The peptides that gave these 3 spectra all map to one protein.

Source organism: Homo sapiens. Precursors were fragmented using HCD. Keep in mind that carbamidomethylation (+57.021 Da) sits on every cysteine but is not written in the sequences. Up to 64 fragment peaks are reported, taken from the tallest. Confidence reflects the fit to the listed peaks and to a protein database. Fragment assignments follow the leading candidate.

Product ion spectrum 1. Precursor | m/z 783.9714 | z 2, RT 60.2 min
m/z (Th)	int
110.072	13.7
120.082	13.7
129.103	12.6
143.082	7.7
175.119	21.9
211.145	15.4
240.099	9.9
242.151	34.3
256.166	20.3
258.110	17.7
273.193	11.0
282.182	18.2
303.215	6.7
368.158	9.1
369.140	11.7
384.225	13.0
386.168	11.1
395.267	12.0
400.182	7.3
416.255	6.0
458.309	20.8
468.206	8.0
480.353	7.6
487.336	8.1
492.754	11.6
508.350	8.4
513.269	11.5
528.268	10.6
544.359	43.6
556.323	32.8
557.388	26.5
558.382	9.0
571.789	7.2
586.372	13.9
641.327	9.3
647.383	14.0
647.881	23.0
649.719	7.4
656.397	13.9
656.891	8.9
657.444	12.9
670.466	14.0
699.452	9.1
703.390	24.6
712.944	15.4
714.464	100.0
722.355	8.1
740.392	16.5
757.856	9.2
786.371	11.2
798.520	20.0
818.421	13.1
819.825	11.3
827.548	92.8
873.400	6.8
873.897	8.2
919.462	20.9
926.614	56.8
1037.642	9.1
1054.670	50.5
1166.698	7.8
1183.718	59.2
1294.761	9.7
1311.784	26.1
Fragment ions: y7 at 714.464, y8 at 827.548, y11 at 1183.718, y9 at 926.614, y10 at 1054.670, y5 at 544.359, internal IQ at 242.151, y12 at 1311.784, y12-17(2+) at 647.881, b3 at 256.166, internal QE at 258.110, b7 at 740.392, y12-18(2+) at 647.383, y12(2+) at 656.397, b4 at 384.225, y6 at 657.444, y1-18 at 129.103, b5 at 513.269, internal QEQ at 386.168, internal QE-18 at 240.099, y12-17 at 1294.761, b6 at 641.327, internal QEQ-18 at 368.158, y10-17 at 1037.642, y4 at 487.336, y11-17 at 1166.698, b2 at 143.082, y2 at 303.215
Peptide candidates:
  AAIQEQVLGLGALRK - 99%

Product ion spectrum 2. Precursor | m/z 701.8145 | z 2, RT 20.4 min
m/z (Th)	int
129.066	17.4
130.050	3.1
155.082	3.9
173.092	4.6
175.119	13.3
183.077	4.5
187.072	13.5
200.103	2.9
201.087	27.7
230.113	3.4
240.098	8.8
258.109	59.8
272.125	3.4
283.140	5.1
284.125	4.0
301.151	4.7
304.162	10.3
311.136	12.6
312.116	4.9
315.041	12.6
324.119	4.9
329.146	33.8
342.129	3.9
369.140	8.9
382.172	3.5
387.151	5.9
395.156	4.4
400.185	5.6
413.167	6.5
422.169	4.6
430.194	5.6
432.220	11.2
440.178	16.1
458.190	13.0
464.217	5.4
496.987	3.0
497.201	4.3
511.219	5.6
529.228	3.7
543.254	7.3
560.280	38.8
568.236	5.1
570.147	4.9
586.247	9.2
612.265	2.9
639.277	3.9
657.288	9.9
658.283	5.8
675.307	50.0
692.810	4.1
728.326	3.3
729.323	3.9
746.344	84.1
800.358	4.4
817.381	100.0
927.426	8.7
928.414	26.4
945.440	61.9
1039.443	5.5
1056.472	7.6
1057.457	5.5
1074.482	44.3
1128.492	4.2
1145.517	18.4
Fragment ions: y7 at 817.381, y6 at 746.344, y8 at 945.440, b3 at 258.109, y5 at 675.307, y9 at 1074.482, y4 at 560.280, b4 at 329.146, internal EA at 201.087, y8-17 at 928.414, y10 at 1145.517, b2 at 129.066, b5-18 at 440.178, internal GE at 187.072, y1 at 175.119, b5 at 458.190, b4-18 at 311.136, y3 at 432.220, y2 at 304.162, b7 at 657.288, b6 at 586.247, b3-18 at 240.098, y8-18 at 927.426, y9-18 at 1056.472, y4-17 at 543.254, internal GEAE at 387.151, y5-17 at 658.283, a5 at 430.194, y7-18(2+) at 400.185, y9-17 at 1057.457, y8-18(2+) at 464.217, b6-18 at 568.236, a4 at 301.151, internal EA-28 at 173.092, internal EA-18 at 183.077, y7-17 at 800.358, y10-17 at 1128.492, p-18(2+) at 692.810, b7-18 at 639.277, y6-17 at 729.323, y9-17(2+) at 529.228, a3 at 230.113, b8 at 728.326, internal QA at 200.103
Peptide candidates:
  AGEAEQAADQQER - 99%

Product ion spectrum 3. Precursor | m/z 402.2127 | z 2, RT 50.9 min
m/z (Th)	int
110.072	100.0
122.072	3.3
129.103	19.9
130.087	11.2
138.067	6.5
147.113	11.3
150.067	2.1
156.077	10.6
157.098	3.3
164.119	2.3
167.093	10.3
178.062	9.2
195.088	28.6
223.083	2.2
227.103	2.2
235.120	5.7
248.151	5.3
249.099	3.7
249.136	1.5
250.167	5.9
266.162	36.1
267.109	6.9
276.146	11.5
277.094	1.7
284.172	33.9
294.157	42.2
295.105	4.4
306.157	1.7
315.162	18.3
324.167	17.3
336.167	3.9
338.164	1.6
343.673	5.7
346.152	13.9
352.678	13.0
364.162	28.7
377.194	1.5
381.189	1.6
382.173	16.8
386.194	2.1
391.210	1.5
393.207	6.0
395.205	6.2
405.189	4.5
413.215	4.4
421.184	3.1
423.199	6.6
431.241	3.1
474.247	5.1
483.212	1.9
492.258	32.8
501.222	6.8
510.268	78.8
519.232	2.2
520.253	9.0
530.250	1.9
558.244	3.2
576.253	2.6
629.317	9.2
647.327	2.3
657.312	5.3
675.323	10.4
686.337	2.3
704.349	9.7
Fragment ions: imm(H) at 110.072, y4 at 510.268, b3 at 294.157, a3 at 266.162, y2 at 284.172, y4-18 at 492.258, internal HPE at 364.162, internal GH at 195.088, a2 at 129.103, y5-18(2+) at 315.162, y5(2+) at 324.167, internal HPE-18 at 346.152, y6(2+) at 352.678, b3-18 at 276.146, y1 at 147.113, y1-17 at 130.087, internal GH-28 at 167.093, y6 at 704.349, y5-18 at 629.317, b5 at 520.253, internal EH at 267.109, internal HPEH at 501.222, y3-18 at 395.205, p-18(2+) at 393.207, internal HP at 235.120, y6-18(2+) at 343.673, b6 at 657.312, y3 at 413.215, internal EH-18 at 249.099, b2 at 157.098, internal GHPE at 421.184, y6-18 at 686.337, y5 at 647.327, internal PE at 227.103, b4 at 391.210
Peptide candidates:
  VGHPEHK - 99%

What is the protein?
Hsp70-binding protein 1 (HSPBP1, Q9NZL4).

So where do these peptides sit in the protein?
AGEAEQAADQQER (108-120), AAIQEQVLGLGALRK (177-191), VGHPEHK (259-265).

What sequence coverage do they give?
The peptides cover 35 of the 359 residues, i.e. 10%.